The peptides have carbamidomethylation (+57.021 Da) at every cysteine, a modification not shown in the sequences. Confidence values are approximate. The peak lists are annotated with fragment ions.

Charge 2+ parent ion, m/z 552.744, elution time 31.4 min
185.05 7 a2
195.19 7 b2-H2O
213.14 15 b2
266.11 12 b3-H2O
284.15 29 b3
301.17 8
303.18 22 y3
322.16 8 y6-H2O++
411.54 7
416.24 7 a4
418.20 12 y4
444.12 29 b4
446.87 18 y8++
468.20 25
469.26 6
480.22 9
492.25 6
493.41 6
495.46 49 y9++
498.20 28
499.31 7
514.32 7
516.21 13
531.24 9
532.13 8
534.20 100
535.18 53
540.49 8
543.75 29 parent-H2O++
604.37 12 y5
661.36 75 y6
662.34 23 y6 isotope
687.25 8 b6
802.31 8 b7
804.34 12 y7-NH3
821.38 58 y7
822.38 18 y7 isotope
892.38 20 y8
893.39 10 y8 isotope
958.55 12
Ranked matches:
#1 DPACGWDGVK, near certain, 99%
Mods: only the fixed ones
Calculated monoisotopic mass: 1103.4706 Da
Intensity explained: 61%
Bond coverage: 7 of 9
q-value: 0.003
Residues the ladder does not order: G8-K10

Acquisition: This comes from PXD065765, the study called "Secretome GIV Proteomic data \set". The sample was sourced from Grouper iridovirus. Sample conditions: strain: grouper kidney (GK) cell line; material: culture supernatant (secretome); treatment: Grouper iridovirus infection; dose: MOI 0.1; time: 24 hours post infection; extract: 0.1 µm filtered, 3 kDa concentrated supernatant proteins. The digestion used trypsin. Peptides were fragmented with CID and the spectra were recorded on LTQ Orbitrap Velos. Fragments were measured at unit resolution, so match them within 0.5 m/z.